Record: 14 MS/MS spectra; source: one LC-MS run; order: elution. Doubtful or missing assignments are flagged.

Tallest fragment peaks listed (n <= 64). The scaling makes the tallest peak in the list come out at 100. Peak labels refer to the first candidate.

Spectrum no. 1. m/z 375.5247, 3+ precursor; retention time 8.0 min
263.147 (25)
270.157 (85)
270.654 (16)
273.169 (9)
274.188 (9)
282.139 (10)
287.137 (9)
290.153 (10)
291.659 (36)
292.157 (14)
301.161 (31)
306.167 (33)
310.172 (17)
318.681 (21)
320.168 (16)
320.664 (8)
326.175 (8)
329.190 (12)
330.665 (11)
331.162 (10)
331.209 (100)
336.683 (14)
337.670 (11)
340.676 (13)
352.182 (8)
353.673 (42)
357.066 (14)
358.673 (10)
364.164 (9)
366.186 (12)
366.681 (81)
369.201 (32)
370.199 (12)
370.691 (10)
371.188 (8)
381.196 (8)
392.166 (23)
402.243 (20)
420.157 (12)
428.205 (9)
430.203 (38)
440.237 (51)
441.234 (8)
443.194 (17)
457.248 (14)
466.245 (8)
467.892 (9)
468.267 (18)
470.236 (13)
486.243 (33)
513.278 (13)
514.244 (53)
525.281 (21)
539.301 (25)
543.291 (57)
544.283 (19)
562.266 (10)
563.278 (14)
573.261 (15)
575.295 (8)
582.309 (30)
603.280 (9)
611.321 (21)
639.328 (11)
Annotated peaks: y3 +GPR = 329.190; y4 +Q = 457.248; y6 +PG = 611.321; y6²⁺ = 306.167; y8²⁺ +GA = 370.199; b5 = 443.194; b6 +A = 514.244; a3 = 301.161
Assignment: GRDGGAPGQGPR
Confidence: likely, 80%
Close rivals: other (long shot, 20%)
Neutral mass: 1123.552 Da

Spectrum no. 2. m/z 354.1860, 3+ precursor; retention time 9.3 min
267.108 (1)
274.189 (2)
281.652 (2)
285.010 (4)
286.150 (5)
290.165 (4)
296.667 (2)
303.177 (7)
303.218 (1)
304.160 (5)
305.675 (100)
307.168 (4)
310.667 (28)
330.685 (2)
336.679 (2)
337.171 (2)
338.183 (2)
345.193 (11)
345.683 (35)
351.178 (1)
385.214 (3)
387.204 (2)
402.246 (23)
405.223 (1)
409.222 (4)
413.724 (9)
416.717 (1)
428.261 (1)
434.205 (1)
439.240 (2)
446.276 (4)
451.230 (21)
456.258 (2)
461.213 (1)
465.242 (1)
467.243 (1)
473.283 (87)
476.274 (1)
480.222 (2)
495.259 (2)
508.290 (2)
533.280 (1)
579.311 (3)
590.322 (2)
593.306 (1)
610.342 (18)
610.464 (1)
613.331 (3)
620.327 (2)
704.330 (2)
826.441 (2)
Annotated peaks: y4 = 476.274; y5 +H = 613.331; y5²⁺ = 307.168; y7²⁺ +GV = 385.214; y8 +G = 826.441; y8²⁺ = 413.724; y9²⁺ +Y = 495.259
Assignment: AYGGVHEVTK
Confidence: very likely, 90%
Backbone bonds with an ion: 5 of 9
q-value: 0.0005
Neutral mass: 1059.536 Da

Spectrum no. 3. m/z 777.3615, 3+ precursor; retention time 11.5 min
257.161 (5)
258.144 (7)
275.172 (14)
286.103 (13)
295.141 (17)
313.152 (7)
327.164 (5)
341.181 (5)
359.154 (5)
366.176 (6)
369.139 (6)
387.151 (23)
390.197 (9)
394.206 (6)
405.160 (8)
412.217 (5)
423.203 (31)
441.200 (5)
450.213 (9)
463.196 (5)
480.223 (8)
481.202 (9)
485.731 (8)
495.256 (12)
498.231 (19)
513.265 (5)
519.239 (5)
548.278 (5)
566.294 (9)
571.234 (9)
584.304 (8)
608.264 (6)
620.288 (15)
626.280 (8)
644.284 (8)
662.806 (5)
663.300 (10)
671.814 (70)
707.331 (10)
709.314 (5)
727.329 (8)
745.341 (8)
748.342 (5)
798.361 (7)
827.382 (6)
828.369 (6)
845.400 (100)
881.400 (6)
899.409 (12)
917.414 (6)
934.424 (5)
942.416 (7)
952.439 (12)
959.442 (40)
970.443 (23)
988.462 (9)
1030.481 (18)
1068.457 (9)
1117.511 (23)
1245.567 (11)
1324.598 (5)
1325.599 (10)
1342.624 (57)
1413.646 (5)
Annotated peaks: y2 +QK = 275.172; y3 +D = 390.197; y4 +E = 519.239; y5 +T = 620.288; y6 +Q = 748.342; y7 +P = 845.400; y7²⁺ = 423.203; y8 +N = 959.442; y8²⁺ = 480.223; y9 +A = 1030.481; y10 +S = 1117.511; y12 +GA = 1245.567; y13 +P = 1342.624; y13²⁺ = 671.814; y14 +A = 1413.646; y14²⁺ = 707.331; b4 = 405.160; b7 +PAA = 644.284; b8 +T = 745.341; b10 +AT = 917.414; b11 +A = 988.462; y2-H2O = 257.161; y2-NH3 = 258.144; y7-H2O = 827.382; y7-NH3 = 828.369; y8-NH3 = 942.416; y13-H2O = 1324.598; y13-NH3 = 1325.599; y13-H2O²⁺ = 662.806; y13-NH3²⁺ = 663.300; b3-H2O = 286.103; b4-H2O = 387.151; b7-H2O = 626.280; b8-H2O = 727.329; b9-H2O = 798.361; b10-H2O = 899.409; b11-H2O = 970.443; internal-PGAS = 313.152; internal-PQT = 327.164; internal-TPAA = 341.181; internal-QTE = 359.154; internal-PAATA = 412.217; internal-PGASAN = 498.231; internal-PAATAT = 513.265; internal-PQTED = 571.234
Assignment: TDSTPAATATAPGASANPQTEDQK
Confidence: near certain, 99%
Backbone bonds with an ion: 15 of 23
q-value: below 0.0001
Neutral mass: 2329.063 Da

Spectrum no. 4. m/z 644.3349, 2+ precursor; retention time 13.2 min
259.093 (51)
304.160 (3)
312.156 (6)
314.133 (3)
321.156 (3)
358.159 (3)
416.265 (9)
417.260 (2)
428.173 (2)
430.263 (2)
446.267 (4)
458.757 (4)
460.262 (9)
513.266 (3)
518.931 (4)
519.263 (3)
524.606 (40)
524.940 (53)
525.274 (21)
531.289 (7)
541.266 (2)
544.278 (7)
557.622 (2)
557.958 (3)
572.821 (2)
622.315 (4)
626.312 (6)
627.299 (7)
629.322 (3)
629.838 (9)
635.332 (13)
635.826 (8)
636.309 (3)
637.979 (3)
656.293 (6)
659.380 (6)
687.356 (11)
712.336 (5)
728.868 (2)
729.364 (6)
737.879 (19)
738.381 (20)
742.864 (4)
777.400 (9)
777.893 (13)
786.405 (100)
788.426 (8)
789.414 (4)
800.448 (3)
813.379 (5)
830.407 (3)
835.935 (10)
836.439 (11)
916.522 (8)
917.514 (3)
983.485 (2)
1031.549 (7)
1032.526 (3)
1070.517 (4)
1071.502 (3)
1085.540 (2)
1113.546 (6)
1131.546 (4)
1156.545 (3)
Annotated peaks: y2 +ER = 304.160; y3 +R = 460.262; y6 +GPD = 729.364; y7 +T = 830.407; y10²⁺ +SGL = 544.278; b11 = 1113.546; y6-NH3 = 712.336; y7-NH3 = 813.379; y9-NH3 = 983.485; y10-NH3 = 1070.517; parent-H2O²⁺ = 635.332; parent-NH3²⁺ = 635.826
Assignment: SLSGLTGPDRER
Confidence: very likely, 90%
Backbone bonds with an ion: 6 of 11
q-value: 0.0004
Neutral mass: 1286.655 Da

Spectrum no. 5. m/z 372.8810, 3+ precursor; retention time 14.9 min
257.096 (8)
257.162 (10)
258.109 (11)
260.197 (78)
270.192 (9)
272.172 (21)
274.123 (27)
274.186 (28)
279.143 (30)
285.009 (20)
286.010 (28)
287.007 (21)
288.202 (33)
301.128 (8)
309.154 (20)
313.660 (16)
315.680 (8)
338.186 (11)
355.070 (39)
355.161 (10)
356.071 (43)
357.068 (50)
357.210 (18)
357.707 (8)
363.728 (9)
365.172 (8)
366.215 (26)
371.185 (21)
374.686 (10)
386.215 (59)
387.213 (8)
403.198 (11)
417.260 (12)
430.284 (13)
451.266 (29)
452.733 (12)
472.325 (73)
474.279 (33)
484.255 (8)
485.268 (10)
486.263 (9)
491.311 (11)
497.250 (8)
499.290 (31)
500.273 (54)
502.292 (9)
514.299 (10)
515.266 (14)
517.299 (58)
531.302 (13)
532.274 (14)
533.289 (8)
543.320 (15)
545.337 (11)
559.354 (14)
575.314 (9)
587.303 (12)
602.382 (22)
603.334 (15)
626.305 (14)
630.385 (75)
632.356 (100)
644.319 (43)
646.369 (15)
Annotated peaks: y3 +PNR = 386.215; y4 +E = 515.266; b2 +RL = 270.192; b3 +F = 417.260; b4 +G = 474.279; b5 +K = 602.382; b6²⁺ +E = 366.215; y4-H2O = 497.250; b6-H2O²⁺ = 357.210; b6-NH3²⁺ = 357.707
Assignment: RLFGKEPNR
Confidence: very likely, 90%
Backbone bonds with an ion: 5 of 8
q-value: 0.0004
Neutral mass: 1115.621 Da

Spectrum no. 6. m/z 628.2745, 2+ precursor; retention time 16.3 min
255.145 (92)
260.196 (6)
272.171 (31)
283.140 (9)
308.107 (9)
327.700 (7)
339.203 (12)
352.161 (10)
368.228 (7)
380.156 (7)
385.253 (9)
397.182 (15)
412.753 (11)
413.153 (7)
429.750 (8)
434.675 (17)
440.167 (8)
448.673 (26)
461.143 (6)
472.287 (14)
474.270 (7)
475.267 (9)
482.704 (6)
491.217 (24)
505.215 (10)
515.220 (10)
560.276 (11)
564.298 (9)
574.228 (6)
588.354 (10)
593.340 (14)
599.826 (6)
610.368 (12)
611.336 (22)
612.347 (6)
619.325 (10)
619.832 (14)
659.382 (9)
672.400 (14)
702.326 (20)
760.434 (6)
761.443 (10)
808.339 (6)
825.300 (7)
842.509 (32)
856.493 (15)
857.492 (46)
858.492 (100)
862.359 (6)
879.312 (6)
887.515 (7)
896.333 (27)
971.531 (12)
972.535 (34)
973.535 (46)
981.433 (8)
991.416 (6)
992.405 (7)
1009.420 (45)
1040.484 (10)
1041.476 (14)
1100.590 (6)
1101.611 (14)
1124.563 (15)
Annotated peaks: b2 +FC(cam) = 308.107; b6 = 825.300; b6²⁺ = 413.153; b7 +A = 896.333; b7²⁺ = 448.673; b8 +L = 1009.420; b8²⁺ = 505.215; b7-NH3 = 879.312; b8-H2O = 991.416
Assignment: FC(cam)KNC(cam)DALID
Confidence: very likely, 90%
Backbone bonds with an ion: 4 of 9
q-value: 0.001
Neutral mass: 1254.534 Da

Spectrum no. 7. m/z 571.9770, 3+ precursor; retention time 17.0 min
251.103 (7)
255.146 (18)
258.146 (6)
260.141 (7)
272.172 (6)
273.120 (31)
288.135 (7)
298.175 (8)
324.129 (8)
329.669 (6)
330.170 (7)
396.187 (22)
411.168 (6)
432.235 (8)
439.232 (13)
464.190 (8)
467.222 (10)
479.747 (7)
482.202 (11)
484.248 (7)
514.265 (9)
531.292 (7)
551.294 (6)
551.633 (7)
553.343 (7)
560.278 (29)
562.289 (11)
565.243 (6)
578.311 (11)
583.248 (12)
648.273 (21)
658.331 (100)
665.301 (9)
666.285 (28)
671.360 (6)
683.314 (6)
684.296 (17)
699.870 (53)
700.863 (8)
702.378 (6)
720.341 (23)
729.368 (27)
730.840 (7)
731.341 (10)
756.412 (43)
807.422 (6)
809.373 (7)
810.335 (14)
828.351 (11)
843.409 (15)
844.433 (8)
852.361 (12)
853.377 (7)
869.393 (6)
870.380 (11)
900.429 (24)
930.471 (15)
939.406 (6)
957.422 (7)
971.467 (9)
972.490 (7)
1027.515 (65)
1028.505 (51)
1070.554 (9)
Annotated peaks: y4 = 531.292; y8 = 930.471; y9 +P = 1027.515; y9²⁺ = 514.265; y10²⁺ +K = 578.311; y12²⁺ +SV = 671.360; y13²⁺ +G = 699.870; y14²⁺ +L = 756.412; b3-H2O = 298.175; internal-LGS = 258.146
Assignment: TTLGSVKPGDQVNLER
Confidence: very likely, 90%
Backbone bonds with an ion: 7 of 15
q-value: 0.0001
Neutral mass: 1712.909 Da
Likely interfering peptide: LGAGNAPEWAR, charge 2, m/z 571.29; its peaks: y3 = 432.235; y5 = 658.331; y6 = 729.368; y7 = 843.409; y8 = 900.429; y9 = 971.467

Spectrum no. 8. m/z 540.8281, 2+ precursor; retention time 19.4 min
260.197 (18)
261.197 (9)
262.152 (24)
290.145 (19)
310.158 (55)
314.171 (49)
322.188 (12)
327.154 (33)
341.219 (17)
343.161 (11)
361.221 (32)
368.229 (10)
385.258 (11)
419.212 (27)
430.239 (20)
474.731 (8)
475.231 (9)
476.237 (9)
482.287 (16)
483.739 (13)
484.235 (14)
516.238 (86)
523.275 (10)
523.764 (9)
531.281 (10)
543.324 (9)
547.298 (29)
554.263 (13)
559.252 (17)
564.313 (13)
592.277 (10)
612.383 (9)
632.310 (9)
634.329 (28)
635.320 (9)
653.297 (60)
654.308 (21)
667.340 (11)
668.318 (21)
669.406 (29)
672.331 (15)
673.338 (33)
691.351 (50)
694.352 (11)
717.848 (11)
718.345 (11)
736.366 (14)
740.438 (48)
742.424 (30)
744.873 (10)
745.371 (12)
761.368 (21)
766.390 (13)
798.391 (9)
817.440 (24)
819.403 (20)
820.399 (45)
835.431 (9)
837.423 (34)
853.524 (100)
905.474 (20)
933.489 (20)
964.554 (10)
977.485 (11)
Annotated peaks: y3 +PLR = 385.258; y5 +QV = 612.383; y6 +G = 669.406; y7 +A = 740.438; y8 +L = 853.524; b3 +VQL = 341.219; y3-NH3 = 368.229; y9-NH3 = 964.554
Assignment: VQLAGQVPLR
Confidence: near certain, 99%
Backbone bonds with an ion: 5 of 9
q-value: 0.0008
Neutral mass: 1079.642 Da

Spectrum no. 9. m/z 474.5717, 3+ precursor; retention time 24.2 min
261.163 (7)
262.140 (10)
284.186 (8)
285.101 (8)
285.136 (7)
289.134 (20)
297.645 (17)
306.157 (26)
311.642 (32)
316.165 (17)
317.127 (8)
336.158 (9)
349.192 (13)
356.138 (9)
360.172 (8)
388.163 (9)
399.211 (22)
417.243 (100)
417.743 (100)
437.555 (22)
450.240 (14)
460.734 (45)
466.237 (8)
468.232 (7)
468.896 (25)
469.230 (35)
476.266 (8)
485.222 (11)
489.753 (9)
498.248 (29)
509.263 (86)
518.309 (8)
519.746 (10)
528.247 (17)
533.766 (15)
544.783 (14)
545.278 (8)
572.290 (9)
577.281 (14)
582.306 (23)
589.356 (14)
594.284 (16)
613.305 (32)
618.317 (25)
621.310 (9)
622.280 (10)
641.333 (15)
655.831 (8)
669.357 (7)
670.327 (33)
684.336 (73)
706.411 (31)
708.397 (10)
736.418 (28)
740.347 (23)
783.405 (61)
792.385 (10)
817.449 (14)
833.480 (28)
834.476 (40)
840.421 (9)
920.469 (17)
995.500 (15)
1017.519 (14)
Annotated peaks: y3 +MAK = 349.192; y4 +T = 450.240; y5 +Y = 613.305; y6 +A = 684.336; y7 +V = 783.405; y8 +H = 920.469; y8²⁺ = 460.734; y9 +P = 1017.519; y9²⁺ = 509.263; y10²⁺ +A = 544.783; y11²⁺ +F = 618.317; a2 = 306.157; parent-NH3³⁺ = 468.896; internal-FAP = 316.165; internal-AYT = 336.158; parent-NH3³⁺ 13C = 469.230
Assignment: WFAPHVAYTMAK
Confidence: near certain, 99%
Backbone bonds with an ion: 9 of 11
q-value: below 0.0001
Neutral mass: 1420.693 Da

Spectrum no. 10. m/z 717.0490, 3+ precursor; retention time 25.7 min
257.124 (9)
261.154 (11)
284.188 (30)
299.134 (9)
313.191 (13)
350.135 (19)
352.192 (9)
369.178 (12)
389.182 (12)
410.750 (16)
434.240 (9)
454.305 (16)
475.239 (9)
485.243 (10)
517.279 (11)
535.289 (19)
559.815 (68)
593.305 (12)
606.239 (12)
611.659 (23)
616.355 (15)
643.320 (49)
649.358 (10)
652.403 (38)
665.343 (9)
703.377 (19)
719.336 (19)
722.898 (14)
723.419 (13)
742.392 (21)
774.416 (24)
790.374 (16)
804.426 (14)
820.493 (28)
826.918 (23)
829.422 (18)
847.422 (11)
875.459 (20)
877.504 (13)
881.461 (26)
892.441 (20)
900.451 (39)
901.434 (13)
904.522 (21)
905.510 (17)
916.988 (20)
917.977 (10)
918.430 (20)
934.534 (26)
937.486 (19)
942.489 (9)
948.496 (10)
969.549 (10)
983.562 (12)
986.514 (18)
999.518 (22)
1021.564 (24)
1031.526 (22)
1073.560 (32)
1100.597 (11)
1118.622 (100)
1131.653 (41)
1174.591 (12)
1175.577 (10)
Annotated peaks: y4 = 454.305; y6 +PT = 652.403; y8 +PA = 820.493; y8²⁺ = 410.750; y10 +GG = 934.534; y11 +S = 1021.564; y12 +P = 1118.622; y12²⁺ = 559.815; y13²⁺ +L = 616.355; b3 +AYD = 350.135; b7 = 719.336; b8 +A = 790.374; b9 +Q = 918.430; internal-AGQ = 257.124; internal-PSGG = 299.134
Assignment: AYDAGQLAQLPSGGPAPTPLPK
Confidence: near certain, 99%
Backbone bonds with an ion: 10 of 21
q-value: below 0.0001
Neutral mass: 2148.125 Da

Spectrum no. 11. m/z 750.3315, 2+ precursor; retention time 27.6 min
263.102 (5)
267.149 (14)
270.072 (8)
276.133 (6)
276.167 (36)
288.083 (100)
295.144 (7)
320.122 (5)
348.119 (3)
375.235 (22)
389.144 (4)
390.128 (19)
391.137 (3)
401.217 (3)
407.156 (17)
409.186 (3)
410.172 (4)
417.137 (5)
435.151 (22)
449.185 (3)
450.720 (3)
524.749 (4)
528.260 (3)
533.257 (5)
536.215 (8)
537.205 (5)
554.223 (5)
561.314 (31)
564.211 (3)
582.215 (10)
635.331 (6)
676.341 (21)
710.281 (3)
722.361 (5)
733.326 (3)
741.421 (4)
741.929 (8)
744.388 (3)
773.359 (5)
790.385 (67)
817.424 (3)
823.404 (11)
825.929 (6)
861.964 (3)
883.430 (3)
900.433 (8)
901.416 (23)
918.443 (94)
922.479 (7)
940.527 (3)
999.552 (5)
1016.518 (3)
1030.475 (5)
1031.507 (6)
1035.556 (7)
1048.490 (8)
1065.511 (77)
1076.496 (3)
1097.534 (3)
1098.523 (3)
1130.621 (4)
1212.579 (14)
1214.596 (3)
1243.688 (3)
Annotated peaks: y2 +TR = 276.167; y3 +V = 375.235; y4 +W = 561.314; y5 +D = 676.341; y6 +N = 790.385; y7 +Q = 918.443; y8 +F = 1065.511; y8²⁺ = 533.257; y9 +F = 1212.579; b3 +DGD = 288.083; b4 +F = 435.151; b5 +F = 582.215; b6 +Q = 710.281; y6-NH3 = 773.359; y7-H2O = 900.433; y7-NH3 = 901.416; y7-H2O²⁺ = 450.720; y8-NH3 = 1048.490; y8-NH3²⁺ = 524.749; b3-H2O = 270.072; b4-H2O = 417.137; b5-H2O = 564.211; a4 = 407.156; a5 = 554.223; internal-DF = 263.102; internal-FF-CO = 267.149; internal-FQ = 276.133; internal-FF = 295.144; internal-GDF = 320.122; internal-DFF = 410.172
Assignment: DGDFFQNDWVTR
Confidence: near certain, 99%
Backbone bonds with an ion: 8 of 11
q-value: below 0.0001
Neutral mass: 1498.648 Da

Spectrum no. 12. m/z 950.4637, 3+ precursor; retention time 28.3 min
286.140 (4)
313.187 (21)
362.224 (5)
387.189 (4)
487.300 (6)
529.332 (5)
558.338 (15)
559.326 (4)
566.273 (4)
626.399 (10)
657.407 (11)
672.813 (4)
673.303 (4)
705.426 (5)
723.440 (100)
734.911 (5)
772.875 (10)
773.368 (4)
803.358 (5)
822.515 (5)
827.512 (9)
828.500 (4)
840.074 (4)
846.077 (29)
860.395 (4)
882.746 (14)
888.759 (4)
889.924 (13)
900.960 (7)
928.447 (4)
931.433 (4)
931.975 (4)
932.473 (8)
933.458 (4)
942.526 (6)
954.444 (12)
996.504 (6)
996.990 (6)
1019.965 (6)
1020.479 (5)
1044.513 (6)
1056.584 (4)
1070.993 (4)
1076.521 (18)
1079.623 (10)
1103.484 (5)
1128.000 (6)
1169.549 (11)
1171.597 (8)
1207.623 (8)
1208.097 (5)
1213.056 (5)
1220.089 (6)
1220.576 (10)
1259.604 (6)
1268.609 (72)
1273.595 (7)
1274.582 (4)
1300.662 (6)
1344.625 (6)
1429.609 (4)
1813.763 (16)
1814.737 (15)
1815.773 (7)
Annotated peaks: y4 = 487.300; y5 +A = 558.338; y6 +V = 657.407; y8 +GL = 827.512; b9 = 860.395; b10 +A = 931.433; b11 +L = 1044.513
Assignment: MSGVTAQGQALSGQSFEDNNGLVANVVR
Confidence: very likely, 90%
Close rivals: LAQPTWC(cam)EC(cam)YANFKEQVPPPLTAK picked at isotope +1 (long shot, 10%)
The fragments do not clearly separate these candidates.
Backbone bonds with an ion: 7 of 27
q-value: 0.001
Neutral mass: 2848.369 Da

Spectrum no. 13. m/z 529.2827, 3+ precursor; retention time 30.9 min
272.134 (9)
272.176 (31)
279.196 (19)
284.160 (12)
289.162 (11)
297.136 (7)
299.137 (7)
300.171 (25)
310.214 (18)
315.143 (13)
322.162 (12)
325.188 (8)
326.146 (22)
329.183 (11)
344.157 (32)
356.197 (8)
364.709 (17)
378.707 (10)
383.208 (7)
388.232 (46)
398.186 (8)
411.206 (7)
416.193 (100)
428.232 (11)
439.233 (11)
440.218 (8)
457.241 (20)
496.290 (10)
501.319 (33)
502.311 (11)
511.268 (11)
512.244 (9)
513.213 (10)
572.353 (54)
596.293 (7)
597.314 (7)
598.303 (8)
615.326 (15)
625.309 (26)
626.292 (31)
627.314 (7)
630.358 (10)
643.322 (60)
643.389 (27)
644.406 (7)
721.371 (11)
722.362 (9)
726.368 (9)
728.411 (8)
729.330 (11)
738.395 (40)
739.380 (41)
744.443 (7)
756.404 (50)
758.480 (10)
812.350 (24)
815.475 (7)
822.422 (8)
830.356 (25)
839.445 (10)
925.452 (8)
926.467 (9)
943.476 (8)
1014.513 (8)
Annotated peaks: y2 +NR = 289.162; y3 +V = 388.232; y4 +L = 501.319; y5 +A = 572.353; y6 +A = 643.389; y2-NH3 = 272.134; b8-H2O = 925.452
Assignment: EFHSIDTLAALVNR
Confidence: near certain, 99%
Backbone bonds with an ion: 5 of 13
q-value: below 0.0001
Neutral mass: 1584.826 Da

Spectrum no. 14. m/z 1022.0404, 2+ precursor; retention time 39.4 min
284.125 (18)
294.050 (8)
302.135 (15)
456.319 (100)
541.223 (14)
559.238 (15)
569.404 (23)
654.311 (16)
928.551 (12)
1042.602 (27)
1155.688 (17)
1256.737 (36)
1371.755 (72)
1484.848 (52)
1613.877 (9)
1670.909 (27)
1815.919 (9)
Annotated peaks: y4 = 456.319; y5 +L = 569.404; y8 +DML = 928.551; y9 +N = 1042.602; y10 +L = 1155.688; y11 +T = 1256.737; y12 +D = 1371.755; y13 +L = 1484.848; y14 +E = 1613.877; y15 +G = 1670.909; b3 +ATE = 302.135; b6 +AGE = 559.238; b3-H2O = 284.125; b6-H2O = 541.223; b7-H2O = 654.311
Assignment: ATEAGELDTLNDMLLPLVK
Confidence: near certain, 99%
Backbone bonds with an ion: 11 of 18
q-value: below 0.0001
Neutral mass: 2042.066 Da

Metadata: Organism(s): Myxococcus xanthus. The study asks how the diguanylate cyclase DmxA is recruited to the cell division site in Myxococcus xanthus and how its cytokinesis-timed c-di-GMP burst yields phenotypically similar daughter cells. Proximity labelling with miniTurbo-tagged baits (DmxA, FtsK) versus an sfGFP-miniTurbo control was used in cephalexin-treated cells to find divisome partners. Sample details: material: cells; treatment: biotin 100 µM and cephalexin 35 µg/ml; time: 4 h; medium: 1% CTT liquid medium; extract: streptavidin enrichment of biotinylated proteins, on-bead tryptic digest. The digestion used trypsin. The fragmentation method was HCD, and the measurements were made on Orbitrap Exploris 480.